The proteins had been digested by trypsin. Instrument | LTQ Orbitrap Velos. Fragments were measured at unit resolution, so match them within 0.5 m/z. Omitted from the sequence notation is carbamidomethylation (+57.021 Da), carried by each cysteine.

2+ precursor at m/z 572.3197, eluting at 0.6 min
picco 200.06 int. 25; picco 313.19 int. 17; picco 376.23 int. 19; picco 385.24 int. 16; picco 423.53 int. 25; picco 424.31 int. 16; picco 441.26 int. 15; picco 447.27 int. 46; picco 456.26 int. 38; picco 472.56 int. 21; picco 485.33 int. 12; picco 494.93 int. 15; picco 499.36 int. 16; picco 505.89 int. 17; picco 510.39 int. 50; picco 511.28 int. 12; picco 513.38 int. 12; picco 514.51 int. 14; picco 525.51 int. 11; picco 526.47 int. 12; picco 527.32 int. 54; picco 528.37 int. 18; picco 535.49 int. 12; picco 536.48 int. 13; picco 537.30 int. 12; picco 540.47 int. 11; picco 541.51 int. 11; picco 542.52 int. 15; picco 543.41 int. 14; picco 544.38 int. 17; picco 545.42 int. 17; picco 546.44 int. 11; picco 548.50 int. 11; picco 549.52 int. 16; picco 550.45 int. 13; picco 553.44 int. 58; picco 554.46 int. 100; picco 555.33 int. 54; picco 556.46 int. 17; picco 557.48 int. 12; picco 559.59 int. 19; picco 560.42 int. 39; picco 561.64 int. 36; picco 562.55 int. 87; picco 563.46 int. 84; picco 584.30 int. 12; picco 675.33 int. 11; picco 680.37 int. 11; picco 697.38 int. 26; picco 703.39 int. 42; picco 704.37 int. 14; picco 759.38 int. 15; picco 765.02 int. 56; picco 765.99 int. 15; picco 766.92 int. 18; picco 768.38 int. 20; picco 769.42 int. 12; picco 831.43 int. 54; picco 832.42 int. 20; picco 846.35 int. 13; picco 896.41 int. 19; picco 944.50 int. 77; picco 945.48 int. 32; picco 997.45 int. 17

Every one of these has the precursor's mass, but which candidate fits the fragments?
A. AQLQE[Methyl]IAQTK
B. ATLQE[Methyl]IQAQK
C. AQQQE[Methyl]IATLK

A, peptide AQLQE[Methyl]IAQTK.

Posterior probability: 0.90
Fragment ions:
376.23	y3
447.27	y4
560.42	y5
703.39	y6
831.43	y7
944.50	y8
200.06	b2
313.19	b3
441.26	b4
584.30	b5
697.38	b6
768.38	b7
896.41	b8
997.45	b9
680.37	b6-NH3
704.37	y6 isotope
769.42	b7 isotope
832.42	y7 isotope
945.48	y8 isotope